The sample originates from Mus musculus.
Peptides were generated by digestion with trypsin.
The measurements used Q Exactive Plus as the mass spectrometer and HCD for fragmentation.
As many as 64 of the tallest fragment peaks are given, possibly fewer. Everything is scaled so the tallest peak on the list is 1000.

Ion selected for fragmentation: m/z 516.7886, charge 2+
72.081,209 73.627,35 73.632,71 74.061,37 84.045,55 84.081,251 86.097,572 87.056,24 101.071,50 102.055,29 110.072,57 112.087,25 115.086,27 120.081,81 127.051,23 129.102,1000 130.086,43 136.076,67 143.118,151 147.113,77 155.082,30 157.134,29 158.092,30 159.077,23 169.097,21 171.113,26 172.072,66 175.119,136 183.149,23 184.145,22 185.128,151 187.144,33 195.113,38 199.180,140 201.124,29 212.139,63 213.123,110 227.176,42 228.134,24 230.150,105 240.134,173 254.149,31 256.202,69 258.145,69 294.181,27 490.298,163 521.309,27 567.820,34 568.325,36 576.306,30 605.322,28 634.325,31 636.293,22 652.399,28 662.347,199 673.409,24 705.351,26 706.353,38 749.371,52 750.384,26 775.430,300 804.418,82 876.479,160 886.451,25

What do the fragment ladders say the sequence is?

The precursor is at m/z 516.7886, its charge is 2+, and its neutral mass is 1031.563 Da.

The y series goes from the C-terminus, and its starting value is water plus a proton (19.018):
y1 175.119: +156.101 = R
y ion 490.298: +315.179 = a gap (residues unknown)
y ion 605.322: +115.024 = D
y ion 662.347: +57.025 = G
y ion 775.430: +113.083 = L/I
y ion 876.479: +101.049 = T
Between the last y ion and the whole peptide (MH+): 156.09 = V with the terminal +57.02

What the steps support is [Carbamidomethyl]-VTLGD[315.179 Da]R; they leave the rest open. L = Leu or Ile.

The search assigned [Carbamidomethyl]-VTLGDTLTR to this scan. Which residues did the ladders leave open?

315.179: TLT, 315.179 by calculation
Peptide mass: 1031.561 Da (calculated).

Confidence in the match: 0.90
Peak annotations: 72.081: immonium V, 74.061: immonium T, 86.097: immonium L/I, 112.087: immonium R-NH3, 129.102: a1, 143.118: int LG-CO, 158.092: y1-NH3, 171.113: int LG, 175.119: y1, 230.150: a2, 240.134: b2-H2O, 258.145: b2, 490.298: y4, 605.322: y5, 662.347: y6, 775.430: y7, 876.479: y8